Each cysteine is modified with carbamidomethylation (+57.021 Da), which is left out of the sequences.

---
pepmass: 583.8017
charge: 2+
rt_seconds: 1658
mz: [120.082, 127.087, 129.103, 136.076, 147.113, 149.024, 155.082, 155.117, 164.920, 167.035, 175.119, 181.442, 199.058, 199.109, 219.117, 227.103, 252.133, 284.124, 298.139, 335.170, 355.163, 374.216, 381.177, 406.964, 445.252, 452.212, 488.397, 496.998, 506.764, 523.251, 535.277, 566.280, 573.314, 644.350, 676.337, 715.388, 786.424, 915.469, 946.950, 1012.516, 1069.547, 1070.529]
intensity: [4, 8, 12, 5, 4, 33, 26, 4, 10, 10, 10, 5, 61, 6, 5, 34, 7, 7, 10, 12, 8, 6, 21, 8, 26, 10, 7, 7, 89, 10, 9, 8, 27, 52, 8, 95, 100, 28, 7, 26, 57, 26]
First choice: PGPEAAAQAAQR, high
Calculated mass: 1165.5840 Da
Error: +4.2 ppm
Intensity explained: 74%
Backbone bonds with an ion: 10 of 11
Protein: Serine/threonine-protein kinase H2 (PSKH2, Q96QS6)
Species: Homo sapiens
Precursor neutral mass: 1165.589 Da
Peak labels: 127.09 (a2) | 155.08 (b2) | 175.12 (y1) | 199.11 (internal PE-CO) | 227.10 (internal PE) | 252.13 (b3) | 284.12 (internal GPE) | 298.14 (internal PEA) | 355.16 (internal GPEA) | 374.22 (y3) | 381.18 (b4) | 445.25 (y4) | 452.21 (b5) | 506.76 (y10(2+)) | 523.25 (b6) | 535.28 (y11(2+)) | 573.31 (y5) | 644.35 (y6) | 715.39 (y7) | 786.42 (y8) | 915.47 (y9) | 1012.52 (y10) | 1069.55 (y11)

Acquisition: Sample organism: Homo sapiens. MS2 fragmentation method: HCD.